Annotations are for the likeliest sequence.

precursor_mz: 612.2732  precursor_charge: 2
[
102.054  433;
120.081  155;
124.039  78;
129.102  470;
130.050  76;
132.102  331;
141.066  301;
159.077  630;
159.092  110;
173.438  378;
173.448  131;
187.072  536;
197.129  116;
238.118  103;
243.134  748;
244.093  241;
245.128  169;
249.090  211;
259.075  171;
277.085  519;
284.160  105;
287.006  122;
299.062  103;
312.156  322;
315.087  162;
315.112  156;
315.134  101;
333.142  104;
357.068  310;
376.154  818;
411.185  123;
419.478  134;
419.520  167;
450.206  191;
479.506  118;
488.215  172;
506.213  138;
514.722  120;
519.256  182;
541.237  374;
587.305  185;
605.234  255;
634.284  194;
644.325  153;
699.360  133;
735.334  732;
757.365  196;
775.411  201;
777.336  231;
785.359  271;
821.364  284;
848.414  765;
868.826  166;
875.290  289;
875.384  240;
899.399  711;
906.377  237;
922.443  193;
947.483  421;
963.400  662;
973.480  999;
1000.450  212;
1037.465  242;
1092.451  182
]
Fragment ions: {"y1 +L": 132.102, "y6": 775.411, "y7 +M[+15.9949]": 922.443, "y8 +D": 1037.465, "b2 +GE": 187.072, "b5 +DM[+15.9949]R": 605.234, "b8 +PFN": 963.400, "b9 +E": 1092.451, "y2-H2O": 243.134, "y8-CH4SO": 973.480, "b5-CH4SO": 541.237, "b7-CH4SO": 785.359, "b8-CH4SO": 899.399, "a2": 159.077, "internal PFNE": 488.215, "E immonium": 102.054, "F immonium": 120.081}
Call: GEDM[+15.9949]RPFNEL
Confidence in the match: confident, 99%
Mods: oxidation on M4 | Molecular formula: C51H78N14O19S | Calculated mass: 1222.5288 Da | Precursor mass error: +2.5 ppm | Bonds covered: 6 of 9 | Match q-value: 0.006 | Taxon: Homo sapiens | Neutral mass: 1222.532 Da | Order not fixed by the main ion series: G1-E2, P6-N8
Apparently also in the isolation window: M[+15.9949]EVLTDKEGW (2+, m/z 612.29): b2 277.085, b3 376.154, y4 519.256, y5 634.284, y6 735.334, y7 848.414, y8 947.483

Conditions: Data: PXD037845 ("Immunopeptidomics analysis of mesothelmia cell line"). The biological source of the sample is Homo sapiens. No protease step here; the peptides were measured undigested. Spectra were acquired on Orbitrap Fusion.